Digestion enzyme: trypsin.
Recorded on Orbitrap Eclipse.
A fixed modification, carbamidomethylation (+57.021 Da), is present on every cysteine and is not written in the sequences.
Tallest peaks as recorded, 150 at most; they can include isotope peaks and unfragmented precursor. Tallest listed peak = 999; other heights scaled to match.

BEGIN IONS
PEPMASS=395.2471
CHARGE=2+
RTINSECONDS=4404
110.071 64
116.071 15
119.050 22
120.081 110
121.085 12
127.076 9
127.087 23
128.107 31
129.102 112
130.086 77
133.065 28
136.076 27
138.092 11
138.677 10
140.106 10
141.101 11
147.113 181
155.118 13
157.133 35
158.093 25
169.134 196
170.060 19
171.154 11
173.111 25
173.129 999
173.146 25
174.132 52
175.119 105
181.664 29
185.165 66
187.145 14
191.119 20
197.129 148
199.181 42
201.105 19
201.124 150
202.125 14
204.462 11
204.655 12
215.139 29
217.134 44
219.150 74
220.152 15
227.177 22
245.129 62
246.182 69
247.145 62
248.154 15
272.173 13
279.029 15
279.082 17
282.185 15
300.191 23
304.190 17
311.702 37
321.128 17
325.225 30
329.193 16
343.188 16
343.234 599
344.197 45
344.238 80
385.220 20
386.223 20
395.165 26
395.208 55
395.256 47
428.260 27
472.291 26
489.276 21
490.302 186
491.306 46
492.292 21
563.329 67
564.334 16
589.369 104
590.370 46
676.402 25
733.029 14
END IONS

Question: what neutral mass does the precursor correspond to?
788.480 Da, which is the difference m/z − 1.00728 multiplied by 2.

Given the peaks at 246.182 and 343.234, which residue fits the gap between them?
The gap is 97.052, which matches proline (P), residue mass 97.053.

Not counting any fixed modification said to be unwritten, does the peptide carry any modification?
The answer is no.

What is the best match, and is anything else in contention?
{"SLVFPVK": "98%"}

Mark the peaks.
imm F at 120.081; imm F M+1 at 121.085; y1-H2O+ at 129.102; y1-NH3+ at 130.086; y1+ at 147.113; internal PV-CO at 169.134; a2+ at 173.129; a2+ M+1 at 174.132; internal PV at 197.129; b2+ at 201.124; b2+ M+1 at 202.125; internal FP-CO at 217.134; internal VF-CO at 219.150; internal VF-CO M+1 at 220.152; internal FP at 245.129; y2+ at 246.182; internal VF at 247.145; b3-H2O+ at 282.185; b3+ at 300.191; y3-H2O+ at 325.225; y3+ at 343.234; internal VFP at 344.197; y3+ M+1 at 344.238; y4-H2O+ at 472.291; y4+ at 490.302; y4+ M+1 at 491.306; y5+ at 589.369; y5+ M+1 at 590.370

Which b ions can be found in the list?
b2 and b3.

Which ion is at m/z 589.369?
m/z 589.369 is assigned as y5+, that is, the last 5 residues (VFPVK), charge 1+.